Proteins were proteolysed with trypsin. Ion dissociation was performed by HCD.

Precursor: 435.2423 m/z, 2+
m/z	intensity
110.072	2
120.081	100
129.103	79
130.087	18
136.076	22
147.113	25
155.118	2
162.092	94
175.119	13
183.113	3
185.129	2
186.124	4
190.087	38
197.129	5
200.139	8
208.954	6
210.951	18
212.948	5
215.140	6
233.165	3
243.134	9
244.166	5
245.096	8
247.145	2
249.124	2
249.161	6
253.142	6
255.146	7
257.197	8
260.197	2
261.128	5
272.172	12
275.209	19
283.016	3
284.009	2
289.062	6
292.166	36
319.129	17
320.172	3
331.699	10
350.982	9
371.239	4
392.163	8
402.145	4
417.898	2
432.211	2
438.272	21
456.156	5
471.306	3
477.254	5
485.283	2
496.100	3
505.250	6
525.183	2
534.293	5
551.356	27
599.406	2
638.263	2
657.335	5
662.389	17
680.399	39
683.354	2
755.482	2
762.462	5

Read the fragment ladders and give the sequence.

The precursor is at m/z 435.2423, its charge is 2+, and its neutral mass is 868.470 Da.

y series, reading in from the C-terminus, initial value water plus a proton (19.018):
y1 147.113: +128.095 = K
y2 275.209: +128.096 = K
y3 438.272: +163.063 = Y
y4 551.356: +113.084 = L/I
y5 680.399: +129.043 = E
Difference between MH+ and the last y ion: 189.08 = F with the terminal +42.01

b-ion series, N-terminus onward, starting at 1.007 (a proton):
b1 190.087: +189.080 = F with the terminal +42.01
b2 319.129: +129.042 = E
b3 432.211: +113.082 = L/I
Subtract the last b ion from the whole peptide (MH+, less water): 419.26 = a gap of unknown composition

The peptide (ac)-FELYKK is the match, with a theoretical mass of 868.469 Da. These steps cannot tell L from I.

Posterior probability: 98%
Peak assignments: F immonium (120.081), y1-18 (129.103), y1-17 (130.087), Y immonium (136.076), y1 (147.113), a1 (162.092), b1 (190.087), EL-28 internal (215.140), EL internal (243.134), y2-18 (257.197), y2 (275.209), YK internal (292.166), b2 (319.129), y5-18^2 (331.699), b3 (432.211), y3 (438.272), ELYK internal (534.293), y4 (551.356), y5-18 (662.389), y5 (680.399)